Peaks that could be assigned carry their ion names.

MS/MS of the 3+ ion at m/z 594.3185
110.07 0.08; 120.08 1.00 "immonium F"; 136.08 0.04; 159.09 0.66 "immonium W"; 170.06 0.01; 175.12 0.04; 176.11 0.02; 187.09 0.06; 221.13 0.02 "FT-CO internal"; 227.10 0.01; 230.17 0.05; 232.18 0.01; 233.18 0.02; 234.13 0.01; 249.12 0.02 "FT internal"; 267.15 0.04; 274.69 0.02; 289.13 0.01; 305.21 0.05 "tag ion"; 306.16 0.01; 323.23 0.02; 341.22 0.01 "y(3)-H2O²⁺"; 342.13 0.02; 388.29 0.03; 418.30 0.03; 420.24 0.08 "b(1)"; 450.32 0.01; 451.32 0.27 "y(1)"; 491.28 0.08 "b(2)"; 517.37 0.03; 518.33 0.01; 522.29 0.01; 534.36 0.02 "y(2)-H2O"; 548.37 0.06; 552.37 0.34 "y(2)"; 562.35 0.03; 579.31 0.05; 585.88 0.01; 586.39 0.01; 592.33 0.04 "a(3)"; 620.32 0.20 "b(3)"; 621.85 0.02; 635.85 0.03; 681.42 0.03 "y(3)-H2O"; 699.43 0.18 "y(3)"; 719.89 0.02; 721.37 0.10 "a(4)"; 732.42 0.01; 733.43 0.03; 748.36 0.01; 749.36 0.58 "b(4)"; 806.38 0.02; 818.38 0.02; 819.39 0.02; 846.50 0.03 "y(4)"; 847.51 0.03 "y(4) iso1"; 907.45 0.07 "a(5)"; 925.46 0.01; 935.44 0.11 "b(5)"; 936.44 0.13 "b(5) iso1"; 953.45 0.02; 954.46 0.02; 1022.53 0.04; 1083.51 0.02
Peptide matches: {"[TMTpro]-DAEEWFFTK[TMTpro]": "99%"}
Bond coverage: 8 of 8
Order not fixed by the main ion series: none

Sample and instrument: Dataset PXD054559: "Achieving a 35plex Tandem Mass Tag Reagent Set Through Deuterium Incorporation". Sampled organism(s): Homo sapiens. Proteins were subjected to digestion with trypsin. Fragment ions were generated by HCD.